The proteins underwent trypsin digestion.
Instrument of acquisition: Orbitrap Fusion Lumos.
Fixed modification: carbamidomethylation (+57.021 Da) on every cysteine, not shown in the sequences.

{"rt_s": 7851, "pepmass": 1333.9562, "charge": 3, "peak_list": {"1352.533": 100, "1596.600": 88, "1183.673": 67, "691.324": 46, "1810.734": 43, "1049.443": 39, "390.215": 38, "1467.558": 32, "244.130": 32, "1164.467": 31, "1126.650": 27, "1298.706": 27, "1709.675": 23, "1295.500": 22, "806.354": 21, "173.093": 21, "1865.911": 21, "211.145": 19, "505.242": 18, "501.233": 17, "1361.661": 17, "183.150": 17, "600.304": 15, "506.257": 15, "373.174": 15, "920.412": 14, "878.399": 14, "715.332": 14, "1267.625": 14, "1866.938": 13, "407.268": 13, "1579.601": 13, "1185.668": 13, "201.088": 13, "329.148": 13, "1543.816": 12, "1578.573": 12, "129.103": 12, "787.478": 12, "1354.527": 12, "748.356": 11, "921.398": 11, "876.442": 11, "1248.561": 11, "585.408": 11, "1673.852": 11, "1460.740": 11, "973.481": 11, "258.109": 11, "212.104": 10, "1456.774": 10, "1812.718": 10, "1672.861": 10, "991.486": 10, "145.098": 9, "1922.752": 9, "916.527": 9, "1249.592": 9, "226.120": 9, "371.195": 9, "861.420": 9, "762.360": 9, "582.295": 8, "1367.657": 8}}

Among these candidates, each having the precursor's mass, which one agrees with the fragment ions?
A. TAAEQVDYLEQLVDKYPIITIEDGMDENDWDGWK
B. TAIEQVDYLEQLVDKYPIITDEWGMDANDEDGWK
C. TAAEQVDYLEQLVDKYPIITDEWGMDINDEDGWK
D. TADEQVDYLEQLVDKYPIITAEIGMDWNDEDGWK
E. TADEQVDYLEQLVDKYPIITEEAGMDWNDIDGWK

TAAEQVDYLEQLVDKYPIITIEDGMDENDWDGWK, candidate A. b and y ions that find a matching peak: 23 for A, 3 for B, 16 for C, 8 for D and 4 for E.

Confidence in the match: 0.99
Labelled peaks: 1352.533: y11, 1596.600: y13, 691.324: y5, 1810.734: y15, 1049.443: y8, 390.215: y3, 1467.558: y12, 244.130: b3, 1164.467: y9, 1709.675: y14, 1295.500: y10, 806.354: y6, 173.093: b2, 211.145: int. PI, 505.242: y4, 501.233: b5, 1361.661: b12, 183.150: int. PI-CO, 600.304: b6, 373.174: b4, 878.399: b8, 715.332: b7, 1866.938: b16, 201.088: int. AE, 329.148: int. AEQ, 1578.573: y13-H2O, 129.103: y1-H2O, 1460.740: b13, 973.481: b9-H2O, 258.109: int. EQ, 991.486: b9, 145.098: a2, 226.120: b3-H2O, 371.195: int. LEQ, 582.295: b6-H2O, 1367.657: y23-H2O++
Probably mixed in: FVDAIQDEWNM[Oxidation]VDPEFPNYESGTNGPLESDLLLAR/3 at m/z 1333.29, with 585.408: y5, 787.478: y7, 1126.650: y10, 1183.673: y11